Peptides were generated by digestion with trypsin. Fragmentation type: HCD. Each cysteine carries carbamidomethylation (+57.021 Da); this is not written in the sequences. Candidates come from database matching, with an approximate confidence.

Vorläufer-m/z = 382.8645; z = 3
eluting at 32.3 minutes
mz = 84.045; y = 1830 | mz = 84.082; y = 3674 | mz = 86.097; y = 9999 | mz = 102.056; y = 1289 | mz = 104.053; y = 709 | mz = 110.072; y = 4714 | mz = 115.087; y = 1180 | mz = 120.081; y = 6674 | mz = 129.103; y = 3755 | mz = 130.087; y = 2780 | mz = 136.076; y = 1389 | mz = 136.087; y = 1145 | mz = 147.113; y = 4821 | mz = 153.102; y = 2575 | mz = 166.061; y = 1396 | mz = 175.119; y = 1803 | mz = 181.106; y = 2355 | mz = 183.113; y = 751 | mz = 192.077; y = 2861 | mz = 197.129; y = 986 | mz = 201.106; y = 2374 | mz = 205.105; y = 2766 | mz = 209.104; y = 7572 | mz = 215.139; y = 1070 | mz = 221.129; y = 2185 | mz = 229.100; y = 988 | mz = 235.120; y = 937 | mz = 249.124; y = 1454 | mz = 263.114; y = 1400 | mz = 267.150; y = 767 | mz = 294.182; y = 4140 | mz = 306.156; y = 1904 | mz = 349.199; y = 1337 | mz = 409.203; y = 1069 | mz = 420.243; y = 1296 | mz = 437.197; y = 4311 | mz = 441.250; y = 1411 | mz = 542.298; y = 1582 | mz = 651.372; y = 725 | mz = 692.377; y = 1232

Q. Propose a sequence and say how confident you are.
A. AHPMPATFFK
Confidence in the match: 0.99
Other candidates: none close

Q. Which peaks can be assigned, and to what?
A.
- b2, 209.10
- imm(F), 120.08
- y1, 147.11
- imm(H), 110.07
- b4, 437.20
- y2, 294.18
- y1-H2O, 129.10
- imm(K-NH3), 84.08
- y1-NH3, 130.09
- int PM-CO, 201.11
- a2, 181.11
- y3²⁺, 221.13
- b3, 306.16
- y4, 542.30
- int TF, 249.12
- y3, 441.25
- y6-H2O, 692.38
- a4, 409.20
- int PM, 229.10
- int HP, 235.12
- imm(M), 104.05

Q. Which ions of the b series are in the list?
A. b2, b3 and b4.

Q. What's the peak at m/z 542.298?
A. The identity of the m/z 542.298 peak is y4: the last 4 residues (TFFK), charge 1+.